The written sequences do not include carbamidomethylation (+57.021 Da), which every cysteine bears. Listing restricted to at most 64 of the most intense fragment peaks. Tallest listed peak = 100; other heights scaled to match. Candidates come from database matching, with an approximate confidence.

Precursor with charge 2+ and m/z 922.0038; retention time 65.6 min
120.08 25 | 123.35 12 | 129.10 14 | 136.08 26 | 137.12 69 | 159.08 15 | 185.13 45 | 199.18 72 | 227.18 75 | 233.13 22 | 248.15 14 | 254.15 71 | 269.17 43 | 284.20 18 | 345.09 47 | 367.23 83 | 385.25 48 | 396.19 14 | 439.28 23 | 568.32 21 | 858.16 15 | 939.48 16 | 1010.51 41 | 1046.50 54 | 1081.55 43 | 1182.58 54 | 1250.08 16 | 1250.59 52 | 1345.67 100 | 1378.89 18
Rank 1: LLGTIYTAAEEIEAVGGK[+8.0142] [0.99]
Molecular formula: C76[13C]6H135N17[15N]2O28
Explained intensity: 59%
Bonds covered: 10 of 17
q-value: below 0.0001
Protein: Hydroxysteroid dehydrogenase-like protein 2 (HSDL2, Q6YN16)
Observed mass: 1841.993 Da
Stretches of unproven order: Y6-T7, E10-I12, A14-V15, G16-K18
Fragment ions: 136.08 is imm(Y); 137.12 is y_1-H2O; 159.08 is int(GT); 199.18 is a_2; 227.18 is b_2; 269.17 is y_3; 284.20 is b_3; 367.23 is b_4-H2O; 385.25 is b_4; 439.28 is y_5; 568.32 is y_6; 939.48 is y_9; 1010.51 is y_10; 1081.55 is y_11; 1345.67 is y_13

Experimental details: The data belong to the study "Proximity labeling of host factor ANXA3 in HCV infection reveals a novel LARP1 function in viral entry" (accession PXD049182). Conditions of this sample: organism: Homo sapiens; hepatitis C virus; strain: Huh7.5; material: cell lysate streptavidin pull-down; extract: biotinylated proteins, streptavidin enrichment, in-gel trypsin digest. Enzyme: trypsin. Fragmentation was carried out by HCD, with Q Exactive as the instrument.